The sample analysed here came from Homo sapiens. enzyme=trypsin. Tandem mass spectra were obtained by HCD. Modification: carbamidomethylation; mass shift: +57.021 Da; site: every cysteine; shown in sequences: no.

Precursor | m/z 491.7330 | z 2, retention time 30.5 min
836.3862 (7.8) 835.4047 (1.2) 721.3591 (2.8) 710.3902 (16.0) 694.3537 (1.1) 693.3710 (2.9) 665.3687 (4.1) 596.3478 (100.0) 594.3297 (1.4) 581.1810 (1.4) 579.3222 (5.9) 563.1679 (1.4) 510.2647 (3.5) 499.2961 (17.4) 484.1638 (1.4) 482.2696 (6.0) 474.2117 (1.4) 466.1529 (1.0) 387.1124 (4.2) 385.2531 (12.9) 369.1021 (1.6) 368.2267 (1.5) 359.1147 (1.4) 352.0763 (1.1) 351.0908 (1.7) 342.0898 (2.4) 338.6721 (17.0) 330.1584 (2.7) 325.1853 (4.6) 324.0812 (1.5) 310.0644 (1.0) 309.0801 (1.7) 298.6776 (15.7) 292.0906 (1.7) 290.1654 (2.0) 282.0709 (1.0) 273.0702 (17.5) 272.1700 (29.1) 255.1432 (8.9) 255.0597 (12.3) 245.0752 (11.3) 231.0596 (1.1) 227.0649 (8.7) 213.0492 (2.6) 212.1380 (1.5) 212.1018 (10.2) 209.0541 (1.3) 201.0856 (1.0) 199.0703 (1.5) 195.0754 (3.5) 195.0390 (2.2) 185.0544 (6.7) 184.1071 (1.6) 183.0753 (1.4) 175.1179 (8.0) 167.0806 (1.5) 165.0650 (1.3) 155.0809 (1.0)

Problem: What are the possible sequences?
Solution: [Acetyl]-DDNPNLPR (prob. 99%)

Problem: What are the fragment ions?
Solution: y5 = 596.3478, y2 = 272.1700, b2 = 273.0702, y4 = 499.2961, y6 = 710.3902, y5^2 = 298.6776, y3 = 385.2531, b2-H2O = 255.0597, a2 = 245.0752, int(NP) = 212.1018, y2-NH3 = 255.1432, y1 = 175.1179, y4-NH3 = 482.2696, y5-NH3 = 579.3222, int(PNL) = 325.1853, b3 = 387.1124, y5-NH3^2 = 290.1654, int(NP-CO) = 184.1071, b3-H2O = 369.1021, y3-NH3 = 368.2267, b5-NH3 = 581.1810, a3 = 359.1147, b4 = 484.1638, b4-H2O = 466.1529